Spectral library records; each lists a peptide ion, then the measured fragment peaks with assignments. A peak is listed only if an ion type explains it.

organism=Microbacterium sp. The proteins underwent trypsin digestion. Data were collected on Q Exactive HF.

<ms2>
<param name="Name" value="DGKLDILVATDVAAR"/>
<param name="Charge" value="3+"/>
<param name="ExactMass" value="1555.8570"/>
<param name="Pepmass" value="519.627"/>
<masses>143.118 158.093 171.113 173.093 175.119 186.123 217.082 246.156 300.168 317.194 342.204 396.222 414.236 416.263 529.265 531.287 624.337 632.339 642.343 685.365 703.375 727.438 737.421 755.433 784.432 802.442</masses>
<heights>12 7 12 7 52 7 7 12 8 41 9 8 13 90 28 49 7 66 90 25 100 12 9 79 20 28</heights>
<annotation>"internal VA-28" "y1-17" "internal VA" "internal AT" "y1" "internal GK" "internal TD" "y2" "y3-17" "y3" "internal LDI" "b4-18" "b4" "y4" "b5" "y5" "b6-18" "y6" "b6" "y7-18" "y7" "a7" "b7-18" "b7" "y8-18" "y8"</annotation>
</ms2>
Estimated probability: 0.99

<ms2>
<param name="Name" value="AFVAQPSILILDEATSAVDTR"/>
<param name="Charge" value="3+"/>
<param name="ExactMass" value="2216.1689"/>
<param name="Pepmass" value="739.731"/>
<masses>171.113 175.119 185.091 191.118 199.181 200.103 201.124 217.082 219.113 227.175 229.118 245.077 276.167 280.166 298.176 299.173 318.181 389.218 411.261 490.266 517.280 524.345 561.300 648.334 749.382 820.411 949.449 1064.491</masses>
<heights>8 17 5 48 8 6 6 5 72 7 5 10 100 9 8 7 41 16 20 6 7 7 22 27 28 22 8 21</heights>
<annotation>"internal VA" "y1" "internal PS" "a2" "internal IL-28" "internal AQ" "internal SI" "internal DT" "b2" "internal IL" "internal LD" "internal DE" "y2" "internal PSI-18" "internal PSI" "internal VAQ" "b3" "b4" "internal PSIL" "y4" "b5" "internal PSILI" "y5" "y6" "y7" "y8" "y9" "y10"</annotation>
</ms2>
Estimated probability: 0.99

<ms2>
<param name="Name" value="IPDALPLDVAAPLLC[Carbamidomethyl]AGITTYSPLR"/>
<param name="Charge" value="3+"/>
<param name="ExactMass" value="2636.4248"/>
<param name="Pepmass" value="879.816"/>
<masses>183.149 211.144 232.075 274.122 284.125 289.096 324.229 326.171 368.233 385.257 397.205 472.289 484.262 496.278 510.294 567.314 635.351 736.402 835.456 837.446 934.521 935.522 950.530 1005.569 1007.553 1076.600 1078.588 1238.621 1286.729 1351.707 1561.847</masses>
<heights>70 61 18 8 21 31 22 22 13 34 28 42 14 7 27 24 40 40 25 100 9 9 22 21 76 67 57 56 21 21 17</heights>
<annotation>"a2" "b2" "internal C[Carbamidomethyl]A" "internal LC[Carbamidomethyl]" "internal PDA" "internal C[Carbamidomethyl]AG" "internal LPL" "b3" "y3-17" "y3" "b4" "y4" "internal PLLC[Carbamidomethyl]" "internal PLDVA" "b5" "internal PLDVAA" "y5" "y6" "b8" "y7" "b9" "b9 iso1" "y8" "b10" "y9" "b11" "y10" "y11" "b13" "y12" "y14"</annotation>
</ms2>
Estimated probability: 0.99